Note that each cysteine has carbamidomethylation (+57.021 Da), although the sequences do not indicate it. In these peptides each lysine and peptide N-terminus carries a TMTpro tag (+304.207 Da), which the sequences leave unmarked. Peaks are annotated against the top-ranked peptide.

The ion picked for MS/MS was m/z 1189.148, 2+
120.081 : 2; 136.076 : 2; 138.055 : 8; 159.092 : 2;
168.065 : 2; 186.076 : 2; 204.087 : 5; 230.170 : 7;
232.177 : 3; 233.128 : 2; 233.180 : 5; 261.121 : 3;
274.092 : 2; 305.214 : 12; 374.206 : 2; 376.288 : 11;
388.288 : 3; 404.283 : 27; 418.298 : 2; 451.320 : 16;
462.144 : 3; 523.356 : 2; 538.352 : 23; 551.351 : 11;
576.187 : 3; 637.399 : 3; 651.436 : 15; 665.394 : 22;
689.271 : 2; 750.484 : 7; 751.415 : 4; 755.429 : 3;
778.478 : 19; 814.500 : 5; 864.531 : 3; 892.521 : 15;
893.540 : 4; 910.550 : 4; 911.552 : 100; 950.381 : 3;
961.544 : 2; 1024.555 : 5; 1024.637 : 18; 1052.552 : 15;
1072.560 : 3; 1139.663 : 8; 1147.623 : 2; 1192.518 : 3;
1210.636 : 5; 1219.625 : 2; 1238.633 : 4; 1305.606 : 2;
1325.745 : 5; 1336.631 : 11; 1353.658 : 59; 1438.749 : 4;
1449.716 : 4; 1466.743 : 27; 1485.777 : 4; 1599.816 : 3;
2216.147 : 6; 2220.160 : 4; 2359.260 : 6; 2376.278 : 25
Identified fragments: y1 (451.320), y2 (538.352), y3 (651.436), y4 (814.500), y5 (911.552), y6 (1024.637), y7 (1139.663), y8 (1325.745), y9 (1485.777), y10 (1599.816), b1 (404.283), b2 (551.351), b3 (665.394), b4 (778.478), b5 (892.521), b6 (1052.552), b7 (1238.633), b8 (1353.658), b9 (1466.743), y5-H2O (893.540), b8-NH3 (1336.631), b9-NH3 (1449.716), a1 (376.288), a2 (523.356), a3 (637.399), a4 (750.484), a5 (864.531), a6 (1024.555), a7 (1210.636), a9 (1438.749), internal PY-CO (233.128), internal PY (261.121), internal IPY (374.206), internal CWD (462.144), internal NCWD (576.187), imm F (120.081), imm Y (136.076), imm W (159.092), whole tag (305.214)
Likeliest peptide: VFNLNCWDIPYLSK
Confidence in the match: 0.99
Mods: only the fixed ones | Formula: C99[13C]14H171N21[15N]4O28S | Monoisotopic mass: 2376.2797 Da | From protein: Sphingomyelin phosphodiesterase 2 (Smpd2, Q9ET64) | Protein's organism: Rattus norvegicus | Measured neutral mass: 2376.281 Da | Residues the ladder does not order: none

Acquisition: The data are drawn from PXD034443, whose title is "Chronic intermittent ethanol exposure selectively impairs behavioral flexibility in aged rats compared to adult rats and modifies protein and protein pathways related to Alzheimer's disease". Organism of origin: Rattus norvegicus. Experimental condition: material: hippocampus; time: aged (70 weeks old at start); tmt mix: ethanol gavage and water gavage rats; fraction: 21. Proteins were digested with trypsin. MS/MS acquired on Q Exactive HF.